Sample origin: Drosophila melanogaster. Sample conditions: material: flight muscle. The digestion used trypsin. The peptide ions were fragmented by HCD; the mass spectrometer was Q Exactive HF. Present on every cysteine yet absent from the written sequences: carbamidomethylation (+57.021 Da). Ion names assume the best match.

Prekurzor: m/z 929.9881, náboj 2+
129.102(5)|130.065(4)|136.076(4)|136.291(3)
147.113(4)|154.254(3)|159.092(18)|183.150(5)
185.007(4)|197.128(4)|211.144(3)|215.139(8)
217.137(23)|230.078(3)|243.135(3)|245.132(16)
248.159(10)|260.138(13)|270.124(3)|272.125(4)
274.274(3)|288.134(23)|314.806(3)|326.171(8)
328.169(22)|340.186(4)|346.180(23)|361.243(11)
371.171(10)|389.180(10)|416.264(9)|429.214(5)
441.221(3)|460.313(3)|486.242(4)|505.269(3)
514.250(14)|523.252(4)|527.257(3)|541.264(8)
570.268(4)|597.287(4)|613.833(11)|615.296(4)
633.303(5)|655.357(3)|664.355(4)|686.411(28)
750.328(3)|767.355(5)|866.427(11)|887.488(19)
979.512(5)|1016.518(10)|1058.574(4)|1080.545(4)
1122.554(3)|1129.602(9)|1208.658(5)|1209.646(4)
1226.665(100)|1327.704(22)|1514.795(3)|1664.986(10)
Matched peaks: 147.113 y1 +K; 248.159 y2 +T; 361.243 y3 +L; 460.313 y4 +V; 686.411 y6 +PE; 887.488 y8 +SN; 1016.518 y9 +E; 1129.602 y10 +L; 1226.665 y11 +P; 613.833 y11(2+); 1327.704 y12 +T; 664.355 y12(2+); 245.132 b2 +ML; 346.180 b3 +T; 633.303 b5 +WT; 129.102 y1-H2O; 1208.658 y11-H2O; 1209.646 y11-NH3; 655.357 y12-H2O(2+); 328.169 b3-H2O; 514.250 b4-H2O; 615.296 b5-H2O; 217.137 a2; 183.150 int(PL-CO); 197.128 int(LT-H2O); 211.144 int(PL); 215.139 int(LT); 243.135 int(LE); 260.138 int(TW-CO); 270.124 int(TW-H2O); 288.134 int(TW); 326.171 int(PEV); 340.186 int(PLE); 371.171 int(TWT-H2O); 389.180 int(TWT); 541.264 int(PLESN); 159.092 W immonium
First choice: MLTWTPLESNPEVLTK - very high, 99%
Modified residues: none; Molecular formula: C84H135N19O26S; Monoisotopic mass: 1857.9546 Da; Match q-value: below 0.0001; Protein match: Ubiquitin carboxyl-terminal hydrolase (Uch, P35122); Location: 1-16; Taxon: Drosophila melanogaster